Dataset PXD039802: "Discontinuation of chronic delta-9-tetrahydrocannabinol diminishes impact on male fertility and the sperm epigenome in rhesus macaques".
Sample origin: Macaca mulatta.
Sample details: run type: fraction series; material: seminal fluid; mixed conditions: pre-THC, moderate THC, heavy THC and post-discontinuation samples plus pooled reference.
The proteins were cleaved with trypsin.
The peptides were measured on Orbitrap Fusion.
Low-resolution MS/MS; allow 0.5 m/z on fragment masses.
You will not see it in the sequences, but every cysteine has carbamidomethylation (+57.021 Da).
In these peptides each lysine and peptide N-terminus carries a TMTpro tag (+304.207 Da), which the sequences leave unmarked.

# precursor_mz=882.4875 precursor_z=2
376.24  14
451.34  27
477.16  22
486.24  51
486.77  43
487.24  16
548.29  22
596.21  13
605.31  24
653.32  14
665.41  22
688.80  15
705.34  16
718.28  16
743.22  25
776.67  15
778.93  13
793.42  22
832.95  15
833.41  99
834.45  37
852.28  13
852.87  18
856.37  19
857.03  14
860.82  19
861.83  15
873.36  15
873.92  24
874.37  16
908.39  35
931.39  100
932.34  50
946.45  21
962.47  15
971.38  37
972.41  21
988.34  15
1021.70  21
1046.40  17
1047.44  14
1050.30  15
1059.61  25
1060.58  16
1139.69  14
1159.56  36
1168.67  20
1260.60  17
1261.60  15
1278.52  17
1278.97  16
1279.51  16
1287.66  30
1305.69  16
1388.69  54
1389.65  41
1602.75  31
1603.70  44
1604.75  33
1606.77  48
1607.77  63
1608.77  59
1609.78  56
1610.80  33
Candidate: AGATLDLLVENMGR
Match confidence: secure
Lower-ranked matches: n/a
Modifications: only the fixed ones | Calculated monoisotopic mass: 1762.9572 Da | Precursor error: +1.8 ppm | Bond coverage: 8 of 13 | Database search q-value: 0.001 | Protein: Beta-galactosidase (GLB1, A0A1D5RDB4) | Location: 526-539 | Species: Macaca mulatta | Precursor neutral mass: 1762.960 Da | Residues the ladder does not order: G2-A3, V9-E10, N11-R14
Peaks accounted for:
376.24  14 "b1"
451.34  27 "?"
477.16  22 "y4"
486.24  51 "b3-H2O"
486.77  43 "?"
487.24  16 "?"
548.29  22 "?"
596.21  13 "?"
605.31  24 "b4"
653.32  14 "?"
665.41  22 "?"
688.80  15 "?"
705.34  16 "y6"
718.28  16 "b5"
743.22  25 "?"
776.67  15 "?"
778.93  13 "?"
793.42  22 "?"
832.95  15 "?"
833.41  99 "b6"
834.45  37 "b6 isotope"
852.28  13 "?"
852.87  18 "?"
856.37  19 "?"
857.03  14 "?"
860.82  19 "?"
861.83  15 "?"
873.36  15 "precursor-H2O^2"
873.92  24 "?"
874.37  16 "?"
908.39  35 "?"
931.39  100 "y8"
932.34  50 "y8 isotope"
946.45  21 "b7"
962.47  15 "?"
971.38  37 "?"
972.41  21 "?"
988.34  15 "?"
1021.70  21 "?"
1046.40  17 "y9"
1047.44  14 "y9 isotope"
1050.30  15 "?"
1059.61  25 "b8"
1060.58  16 "b8 isotope"
1139.69  14 "?"
1159.56  36 "y10"
1168.67  20 "?"
1260.60  17 "y11"
1261.60  15 "y11 isotope"
1278.52  17 "?"
1278.97  16 "?"
1279.51  16 "?"
1287.66  30 "b10"
1305.69  16 "?"
1388.69  54 "y13"
1389.65  41 "y13 isotope"
1602.75  31 "?"
1603.70  44 "?"
1604.75  33 "?"
1606.77  48 "?"
1607.77  63 "?"
1608.77  59 "?"
1609.78  56 "?"
1610.80  33 "?"